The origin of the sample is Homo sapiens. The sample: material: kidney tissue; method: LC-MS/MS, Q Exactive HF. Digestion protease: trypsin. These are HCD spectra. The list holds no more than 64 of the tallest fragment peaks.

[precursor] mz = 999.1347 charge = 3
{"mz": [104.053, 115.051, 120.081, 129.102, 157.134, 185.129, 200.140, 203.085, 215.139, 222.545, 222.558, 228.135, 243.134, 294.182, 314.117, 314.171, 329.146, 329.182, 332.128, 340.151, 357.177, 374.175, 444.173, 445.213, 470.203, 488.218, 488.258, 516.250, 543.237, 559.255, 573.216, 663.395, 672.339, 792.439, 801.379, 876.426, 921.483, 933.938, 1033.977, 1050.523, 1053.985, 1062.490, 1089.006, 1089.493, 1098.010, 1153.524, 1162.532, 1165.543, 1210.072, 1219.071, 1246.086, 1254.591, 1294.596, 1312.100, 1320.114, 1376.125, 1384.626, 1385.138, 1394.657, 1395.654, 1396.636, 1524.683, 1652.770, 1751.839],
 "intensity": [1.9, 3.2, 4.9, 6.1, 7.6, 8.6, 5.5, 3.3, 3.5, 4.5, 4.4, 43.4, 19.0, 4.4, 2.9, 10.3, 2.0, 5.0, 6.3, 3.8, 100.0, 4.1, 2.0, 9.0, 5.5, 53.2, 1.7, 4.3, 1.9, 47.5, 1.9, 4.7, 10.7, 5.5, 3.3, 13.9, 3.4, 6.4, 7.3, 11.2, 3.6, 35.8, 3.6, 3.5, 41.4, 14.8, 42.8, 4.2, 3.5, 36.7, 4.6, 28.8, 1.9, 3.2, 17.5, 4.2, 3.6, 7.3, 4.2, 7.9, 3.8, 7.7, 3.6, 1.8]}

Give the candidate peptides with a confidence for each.
(carb)-ALEMAIEAGAEDVKETEDEEERNVFK
Confidence in the match: 0.99

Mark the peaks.
104.053 = imm(M), 115.051 = b1, 120.081 = imm(F), 129.102 = y1-H2O, 157.134 = internal AI-CO, 185.129 = internal AI, 200.140 = a2, 203.085 = internal MA, 215.139 = internal LE-CO, 228.135 = b2, 243.134 = internal LE, 294.182 = y2, 314.117 = internal EMA-H2O, 314.171 = internal AIE, 329.146 = internal EAGA, 329.182 = a3, 332.128 = internal EMA, 357.177 = b3, 374.175 = internal LEM, 445.213 = internal LEMA, 470.203 = b4-H2O, 488.218 = b4, 559.255 = b5, 663.395 = y5, 672.339 = b6, 792.439 = y6, 801.379 = b7, 876.426 = y14(2+), 921.483 = y7, 933.938 = y15(2+), 1033.977 = y17(2+), 1050.523 = y8, 1053.985 = y18-NH3(2+), 1062.490 = y18(2+), 1089.006 = y19-H2O(2+), 1089.493 = y19-NH3(2+), 1098.010 = y19(2+), 1153.524 = y20-H2O(2+), 1162.532 = y20(2+), 1165.543 = y9, 1210.072 = y21-H2O(2+), 1219.071 = y21(2+), 1246.086 = y22-NH3(2+), 1254.591 = y22(2+), 1294.596 = y10, 1320.114 = y23(2+), 1376.125 = y24-NH3(2+), 1384.626 = y24(2+), 1385.138 = y24(2+) isotope, 1524.683 = y12, 1652.770 = y13, 1751.839 = y14